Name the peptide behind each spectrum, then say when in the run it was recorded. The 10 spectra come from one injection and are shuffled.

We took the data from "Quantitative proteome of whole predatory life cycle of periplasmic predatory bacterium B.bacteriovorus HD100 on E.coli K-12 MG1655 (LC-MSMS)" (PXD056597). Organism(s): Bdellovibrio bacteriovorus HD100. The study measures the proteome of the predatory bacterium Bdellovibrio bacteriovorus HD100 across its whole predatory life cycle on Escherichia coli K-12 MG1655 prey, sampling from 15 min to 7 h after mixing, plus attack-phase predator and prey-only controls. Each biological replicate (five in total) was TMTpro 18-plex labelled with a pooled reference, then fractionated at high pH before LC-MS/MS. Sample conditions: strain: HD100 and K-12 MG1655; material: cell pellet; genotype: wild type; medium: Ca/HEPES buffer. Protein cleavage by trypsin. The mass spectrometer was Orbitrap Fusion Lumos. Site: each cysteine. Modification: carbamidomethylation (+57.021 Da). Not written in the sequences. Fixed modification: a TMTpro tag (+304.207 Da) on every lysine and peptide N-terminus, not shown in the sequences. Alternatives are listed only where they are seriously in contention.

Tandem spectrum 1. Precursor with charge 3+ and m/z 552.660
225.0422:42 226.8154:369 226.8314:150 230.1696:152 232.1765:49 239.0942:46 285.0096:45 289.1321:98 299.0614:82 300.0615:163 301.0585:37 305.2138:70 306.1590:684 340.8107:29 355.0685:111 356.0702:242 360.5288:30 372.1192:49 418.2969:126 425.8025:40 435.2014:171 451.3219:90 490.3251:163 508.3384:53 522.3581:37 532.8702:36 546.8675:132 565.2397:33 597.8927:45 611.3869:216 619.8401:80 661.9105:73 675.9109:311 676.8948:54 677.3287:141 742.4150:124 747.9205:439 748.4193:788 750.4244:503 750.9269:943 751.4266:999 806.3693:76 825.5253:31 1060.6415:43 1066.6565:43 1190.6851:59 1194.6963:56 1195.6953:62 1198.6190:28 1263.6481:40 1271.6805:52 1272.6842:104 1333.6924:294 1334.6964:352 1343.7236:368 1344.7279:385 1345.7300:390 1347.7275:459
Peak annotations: y_2 306.1590; y_3 435.2014; y_5 677.3287; y_6 806.3693; y_7(2+) 619.8401; b_1 418.2969; b_2(2+) 425.8025; b_3(2+) 490.3251; b_4(2+) 546.8675; b_5(2+) 611.3869; b_6(2+) 675.9109; y_2-17 289.1321; tag ion 305.2138
Leading candidate: LKELEEMR
Probability: 99%
Retention time: 63.6 min

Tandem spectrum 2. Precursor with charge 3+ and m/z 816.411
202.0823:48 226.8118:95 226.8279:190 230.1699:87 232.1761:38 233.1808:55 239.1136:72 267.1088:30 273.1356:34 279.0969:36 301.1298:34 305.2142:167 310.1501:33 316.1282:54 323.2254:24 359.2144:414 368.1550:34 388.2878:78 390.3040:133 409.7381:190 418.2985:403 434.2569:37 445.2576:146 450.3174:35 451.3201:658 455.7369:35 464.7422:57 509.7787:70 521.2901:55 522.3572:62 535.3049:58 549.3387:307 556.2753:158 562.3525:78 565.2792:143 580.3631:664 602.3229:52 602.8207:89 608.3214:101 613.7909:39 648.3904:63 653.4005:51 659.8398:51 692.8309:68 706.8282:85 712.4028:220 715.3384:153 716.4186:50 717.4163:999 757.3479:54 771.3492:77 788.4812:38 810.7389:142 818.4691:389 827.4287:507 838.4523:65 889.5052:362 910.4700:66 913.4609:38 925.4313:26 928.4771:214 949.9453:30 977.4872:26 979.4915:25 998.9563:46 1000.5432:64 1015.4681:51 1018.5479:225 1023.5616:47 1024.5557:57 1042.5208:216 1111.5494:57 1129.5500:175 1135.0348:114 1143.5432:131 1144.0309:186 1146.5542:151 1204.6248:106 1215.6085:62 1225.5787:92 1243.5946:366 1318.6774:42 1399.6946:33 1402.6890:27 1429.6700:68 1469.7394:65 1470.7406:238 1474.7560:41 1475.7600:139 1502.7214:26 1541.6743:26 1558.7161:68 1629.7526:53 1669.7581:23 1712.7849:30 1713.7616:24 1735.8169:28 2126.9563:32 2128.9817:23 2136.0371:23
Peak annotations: y_1 451.3201; y_2 580.3631; y_3 717.4163; y_3(2+) 359.2144; y_4 818.4691; y_4(2+) 409.7381; y_5 889.5052; y_5(2+) 445.2576; y_6 1018.5479; y_6(2+) 509.7787; y_7 1204.6248; y_7(2+) 602.8207; y_8 1318.6774; y_8(2+) 659.8398; y_12 1735.8169; y_13(2+) 949.9453; y_14(2+) 1015.4681; b_1 418.2985; b_2 549.3387; b_3 712.4028; b_4 827.4287; b_5 928.4771; b_6 1042.5208; b_7 1129.5500; b_8 1243.5946; b_9 1429.6700; b_10 1558.7161; b_11 1629.7526; b_14(2+) 998.9563; y_2-18 562.3525; y_6-18 1000.5432; y_10-17 1502.7214; b_5-18 910.4700; b_7-18 1111.5494; b_8-18 1225.5787; b_12-18 1712.7849; b_12-17 1713.7616; b_13-18(2+) 925.4313; a_1 390.3040; p-17(3+) 810.7389; NS internal 202.0823; TH internal 239.1136; HE internal 267.1088; NW-28 internal 273.1356; YD internal 279.0969; NW internal 301.1298; ATH internal 310.1501; WE internal 316.1282; THE internal 368.1550; tag ion 305.2142
Leading candidate: IMYDTNSNWEATHEK
Probability: 99%
Retention time: 60.3 min

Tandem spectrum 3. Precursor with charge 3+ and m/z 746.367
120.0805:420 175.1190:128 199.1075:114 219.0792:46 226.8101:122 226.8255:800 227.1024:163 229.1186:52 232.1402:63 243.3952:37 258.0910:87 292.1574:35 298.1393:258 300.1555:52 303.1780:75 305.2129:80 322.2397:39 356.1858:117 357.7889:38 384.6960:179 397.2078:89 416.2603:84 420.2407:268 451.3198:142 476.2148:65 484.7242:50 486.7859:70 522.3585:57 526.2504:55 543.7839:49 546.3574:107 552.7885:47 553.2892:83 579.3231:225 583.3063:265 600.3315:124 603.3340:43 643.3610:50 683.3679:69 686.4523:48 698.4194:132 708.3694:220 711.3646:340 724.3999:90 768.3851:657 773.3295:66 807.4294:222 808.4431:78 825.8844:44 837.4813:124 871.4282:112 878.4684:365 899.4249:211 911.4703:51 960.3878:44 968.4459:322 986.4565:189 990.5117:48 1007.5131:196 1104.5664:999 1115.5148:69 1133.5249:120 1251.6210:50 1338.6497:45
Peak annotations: y_1 175.1190; y_2 232.1402; y_3 303.1780; y_4 416.2603; y_5 579.3231; y_6 708.3694; y_7 807.4294; y_8 878.4684; y_9 1007.5131; y_10 1104.5664; y_10(2+) 552.7885; y_11 1251.6210; y_12 1338.6497; b_1 420.2407; b_2 583.3063; b_3 711.3646; b_4 768.3851; b_5 899.4249; b_6 986.4565; b_7 1133.5249; y_10-18(2+) 543.7839; b_6-18 968.4459; b_7-18 1115.5148; a_3 683.3679; a_5 871.4282; PE-28 internal 199.1075; MS internal 219.0792; PE internal 227.1024; VE internal 229.1186; PEA internal 298.1393; EAV internal 300.1555; PEAV internal 397.2078; PEAVE internal 526.2504; immonium F 120.0805; tag ion 305.2129
Leading candidate: DYQGMSFPEAVEYLAGR
Probability: 99%
Retention time: 87.2 min

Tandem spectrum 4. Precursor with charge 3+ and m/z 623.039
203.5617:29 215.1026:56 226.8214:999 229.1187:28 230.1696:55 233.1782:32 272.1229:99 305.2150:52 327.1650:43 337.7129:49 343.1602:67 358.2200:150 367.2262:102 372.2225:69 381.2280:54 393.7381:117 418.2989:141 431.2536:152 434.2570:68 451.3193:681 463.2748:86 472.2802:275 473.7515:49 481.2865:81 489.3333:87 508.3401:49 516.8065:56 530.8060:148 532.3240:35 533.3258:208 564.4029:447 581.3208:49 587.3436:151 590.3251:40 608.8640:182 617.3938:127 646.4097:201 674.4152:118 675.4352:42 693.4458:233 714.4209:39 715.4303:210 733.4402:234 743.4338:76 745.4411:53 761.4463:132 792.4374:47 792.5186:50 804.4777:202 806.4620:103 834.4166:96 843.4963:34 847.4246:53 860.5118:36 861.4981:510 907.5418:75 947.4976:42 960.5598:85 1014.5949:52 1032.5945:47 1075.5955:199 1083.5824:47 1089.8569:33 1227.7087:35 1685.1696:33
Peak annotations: y_1 451.3193; y_2 564.4029; y_3 693.4458; y_4 792.5186; y_5 907.5418; y_7(2+) 532.3240; b_1 418.2989; b_2 533.3258; b_3 646.4097; b_4 733.4402; b_5 804.4777; b_6 861.4981; b_7 960.5598; b_8 1075.5955; y_3-18 675.4352; b_4-18 715.4303; b_6-18 843.4963; VD internal 215.1026; DL internal 229.1187; GVD internal 272.1229; AGVD internal 343.1602; tag ion 305.2150
Leading candidate: LDLSAGVDVEIK
Probability: 99%
Retention time: 81.0 min

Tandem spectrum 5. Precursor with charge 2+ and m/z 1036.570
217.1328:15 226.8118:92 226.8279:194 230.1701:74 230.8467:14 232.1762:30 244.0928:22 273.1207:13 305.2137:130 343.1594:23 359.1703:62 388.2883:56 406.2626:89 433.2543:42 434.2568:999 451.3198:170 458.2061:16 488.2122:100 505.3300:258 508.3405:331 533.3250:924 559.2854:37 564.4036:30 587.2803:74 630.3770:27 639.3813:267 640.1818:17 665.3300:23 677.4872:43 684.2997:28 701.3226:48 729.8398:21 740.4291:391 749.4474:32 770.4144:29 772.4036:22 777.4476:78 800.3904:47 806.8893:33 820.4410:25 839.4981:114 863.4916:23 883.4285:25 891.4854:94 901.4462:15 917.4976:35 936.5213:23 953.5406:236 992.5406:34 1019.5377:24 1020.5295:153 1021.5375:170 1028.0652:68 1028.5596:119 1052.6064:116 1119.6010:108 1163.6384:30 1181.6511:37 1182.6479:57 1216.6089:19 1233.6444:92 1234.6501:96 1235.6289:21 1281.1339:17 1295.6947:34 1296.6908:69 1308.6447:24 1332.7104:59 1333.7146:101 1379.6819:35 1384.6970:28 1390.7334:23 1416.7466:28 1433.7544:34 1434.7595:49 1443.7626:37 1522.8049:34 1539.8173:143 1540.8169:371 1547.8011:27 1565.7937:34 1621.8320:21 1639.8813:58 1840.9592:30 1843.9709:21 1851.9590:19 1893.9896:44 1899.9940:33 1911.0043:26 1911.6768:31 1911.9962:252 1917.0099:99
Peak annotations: y_1 451.3198; y_2 508.3405; y_3 639.3813; y_4 740.4291; y_5 839.4981; y_6 953.5406; y_7 1052.6064; y_8 1181.6511; y_9 1295.6947; y_11 1539.8173; y_11(2+) 770.4144; b_1 434.2568; b_2 533.3250; b_3 630.3770; b_4 777.4476; b_5 891.4854; b_6 1020.5295; b_7 1119.6010; b_8 1233.6444; b_9 1332.7104; b_10 1433.7544; b_12 1621.8320; y_6-17 936.5213; y_8-18 1163.6384; b_8-17 1216.6089; a_1 406.2626; a_2 505.3300; a_4 749.4474; a_5 863.4916; a_6 992.5406; p-17(2+) 1028.0652; NE internal 244.0928; NEV internal 343.1594; PFN internal 359.1703; PFNE internal 488.2122; PFNEV internal 587.2803; PFNEVN internal 701.3226; tag ion 305.2137; b_6 isotope 1021.5375; p-17(2+) isotope 1028.5596; b_8 isotope 1234.6501; b_10 isotope 1434.7595
Leading candidate: EVPFNEVNVTMGK
Probability: 99%
Retention time: 74.8 min

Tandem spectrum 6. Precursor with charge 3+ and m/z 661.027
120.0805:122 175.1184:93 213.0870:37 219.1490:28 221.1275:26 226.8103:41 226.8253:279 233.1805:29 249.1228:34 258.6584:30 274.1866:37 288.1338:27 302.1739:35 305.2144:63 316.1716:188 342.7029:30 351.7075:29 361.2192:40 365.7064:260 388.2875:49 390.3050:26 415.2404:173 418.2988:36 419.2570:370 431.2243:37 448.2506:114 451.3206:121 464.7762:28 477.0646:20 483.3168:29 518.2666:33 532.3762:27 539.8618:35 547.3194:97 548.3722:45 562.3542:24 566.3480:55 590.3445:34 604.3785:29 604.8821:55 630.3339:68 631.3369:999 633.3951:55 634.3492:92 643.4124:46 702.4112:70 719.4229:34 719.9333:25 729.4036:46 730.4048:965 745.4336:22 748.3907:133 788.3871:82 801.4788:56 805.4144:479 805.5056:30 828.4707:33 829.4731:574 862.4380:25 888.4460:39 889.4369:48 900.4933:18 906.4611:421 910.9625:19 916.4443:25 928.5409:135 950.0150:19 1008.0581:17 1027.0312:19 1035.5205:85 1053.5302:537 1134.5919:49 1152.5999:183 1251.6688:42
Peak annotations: y_1 175.1184; y_2 274.1866; y_3 361.2192; y_4 448.2506; y_5 547.3194; y_6 634.3492; y_7 748.3907; y_8 805.4144; y_9 906.4611; y_10 1053.5302; y_11 1152.5999; y_12 1251.6688; b_1 419.2570; b_3 631.3369; b_4 730.4048; b_5 829.4731; b_6 928.5409; y_4-17 431.2243; y_8-17 788.3871; y_9-18 888.4460; y_9-17 889.4369; y_10-18 1035.5205; y_10-18(2+) 518.2666; y_11-18 1134.5919; a_4 702.4112; a_5 801.4788; PD internal 213.0870; FT-28 internal 221.1275; FT internal 249.1228; immonium F 120.0805; tag ion 305.2144
Leading candidate: NPDVVVFTGNSVSSVR
Probability: 99%
Retention time: 66.6 min

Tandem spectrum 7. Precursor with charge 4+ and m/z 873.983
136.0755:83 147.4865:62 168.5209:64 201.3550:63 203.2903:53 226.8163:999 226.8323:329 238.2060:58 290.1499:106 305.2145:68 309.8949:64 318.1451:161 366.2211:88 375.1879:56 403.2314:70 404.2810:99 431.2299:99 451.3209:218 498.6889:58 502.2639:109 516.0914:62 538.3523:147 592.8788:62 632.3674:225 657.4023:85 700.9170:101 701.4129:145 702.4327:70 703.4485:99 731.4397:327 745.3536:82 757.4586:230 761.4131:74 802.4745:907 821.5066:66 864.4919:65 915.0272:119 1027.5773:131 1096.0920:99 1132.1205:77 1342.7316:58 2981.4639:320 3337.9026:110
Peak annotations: y_1 451.3209; y_2 538.3523; y_5(2+) 592.8788; y_6(2+) 657.4023; y_7(2+) 700.9170; y_8(2+) 757.4586; y_11(2+) 915.0272; b_1 404.2810; b_3 632.3674; b_4 731.4397; b_5 802.4745; PGY internal 318.1451; PGYI internal 431.2299; PGYIA internal 502.2639; immonium Y 136.0755; tag ion 305.2145; y_7(2+) isotope 701.4129
Leading candidate: VNNVAPGYIATEMTDVLSEDVKSK
Probability: 99%
Retention time: 89.5 min

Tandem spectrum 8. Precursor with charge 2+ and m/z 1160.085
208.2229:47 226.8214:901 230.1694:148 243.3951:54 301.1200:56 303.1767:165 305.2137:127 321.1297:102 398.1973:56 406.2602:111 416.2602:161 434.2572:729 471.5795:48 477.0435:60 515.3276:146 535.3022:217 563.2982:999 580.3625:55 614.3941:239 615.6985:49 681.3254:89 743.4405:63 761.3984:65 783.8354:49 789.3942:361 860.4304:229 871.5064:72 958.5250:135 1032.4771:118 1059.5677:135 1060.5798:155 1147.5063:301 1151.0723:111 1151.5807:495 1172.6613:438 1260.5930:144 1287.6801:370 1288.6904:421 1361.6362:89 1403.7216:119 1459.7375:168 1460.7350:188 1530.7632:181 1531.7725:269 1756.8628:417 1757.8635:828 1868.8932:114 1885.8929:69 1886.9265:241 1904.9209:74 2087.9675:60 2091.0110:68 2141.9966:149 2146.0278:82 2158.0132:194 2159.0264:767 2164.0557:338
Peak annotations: y_3 303.1767; y_4 416.2602; y_5 515.3276; y_6 614.3941; y_7 743.4405; y_8 871.5064; y_9 958.5250; y_10 1059.5677; y_11 1172.6613; y_12 1287.6801; y_14 1459.7375; y_15 1530.7632; y_17 1756.8628; y_18 1885.8929; b_1 434.2572; b_2 563.2982; b_4 789.3942; b_5 860.4304; b_7 1032.4771; b_8 1147.5063; b_9 1260.5930; b_10 1361.6362; y_18-17 1868.8932; a_1 406.2602; a_2 535.3022; a_4 761.3984; p-18(2+) 1151.0723; p-17(2+) 1151.5807; tag ion 305.2137; y_10 isotope 1060.5798; y_12 isotope 1288.6904; y_14 isotope 1460.7350; y_15 isotope 1531.7725; y_17 isotope 1757.8635
Leading candidate: EEPEAGDDITSQEVVLGAR
Probability: 99%
Retention time: 61.3 min

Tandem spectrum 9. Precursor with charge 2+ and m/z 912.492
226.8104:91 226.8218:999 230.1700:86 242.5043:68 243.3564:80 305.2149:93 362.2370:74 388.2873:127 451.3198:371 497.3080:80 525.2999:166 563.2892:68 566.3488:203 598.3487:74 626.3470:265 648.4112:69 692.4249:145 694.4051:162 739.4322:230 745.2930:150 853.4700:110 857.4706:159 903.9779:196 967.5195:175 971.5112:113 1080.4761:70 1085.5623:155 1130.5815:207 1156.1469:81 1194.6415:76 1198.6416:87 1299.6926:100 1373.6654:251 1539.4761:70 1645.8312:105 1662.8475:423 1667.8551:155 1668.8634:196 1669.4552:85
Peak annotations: y_1 451.3198; y_2 566.3488; y_3 694.4051; y_4 857.4706; y_5 971.5112; y_6 1085.5623; y_7 1198.6416; y_8 1299.6926; b_1 362.2370; b_2 525.2999; b_3 626.3470; b_4 739.4322; b_5 853.4700; b_6 967.5195; b_7 1130.5815; b_9 1373.6654; a_2 497.3080; a_3 598.3487; p-17(2+) 903.9779; tag ion 305.2149
Leading candidate: GYTINNYQDK
Probability: 99%
Retention time: 52.4 min

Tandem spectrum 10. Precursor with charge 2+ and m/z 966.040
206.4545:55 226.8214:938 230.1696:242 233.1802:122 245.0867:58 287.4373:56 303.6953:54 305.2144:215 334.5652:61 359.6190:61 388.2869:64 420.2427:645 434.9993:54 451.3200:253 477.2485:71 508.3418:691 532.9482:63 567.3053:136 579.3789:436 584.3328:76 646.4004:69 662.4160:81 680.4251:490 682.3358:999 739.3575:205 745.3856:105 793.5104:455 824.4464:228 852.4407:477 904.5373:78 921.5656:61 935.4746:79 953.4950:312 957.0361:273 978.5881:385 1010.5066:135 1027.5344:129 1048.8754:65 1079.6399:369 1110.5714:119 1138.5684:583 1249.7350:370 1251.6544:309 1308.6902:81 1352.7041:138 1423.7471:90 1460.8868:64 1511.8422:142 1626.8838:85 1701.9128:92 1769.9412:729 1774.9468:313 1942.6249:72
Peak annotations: y_1 451.3200; y_2 508.3418; y_3 579.3789; y_4 680.4251; y_5 793.5104; y_6 921.5656; y_7 978.5881; y_8 1079.6399; y_10 1249.7350; y_12 1511.8422; b_1 420.2427; b_2 567.3053; b_3 682.3358; b_4 739.3575; b_5 852.4407; b_6 953.4950; b_7 1010.5066; b_8 1138.5684; b_9 1251.6544; b_10 1352.7041; b_11 1423.7471; y_4-18 662.4160; y_6-17 904.5373; b_6-18 935.4746; a_5 824.4464; a_8 1110.5714; p-18(2+) 957.0361; tag ion 305.2144
Leading candidate: DFDGLTGQLTAGK
Probability: 99%
Retention time: 73.5 min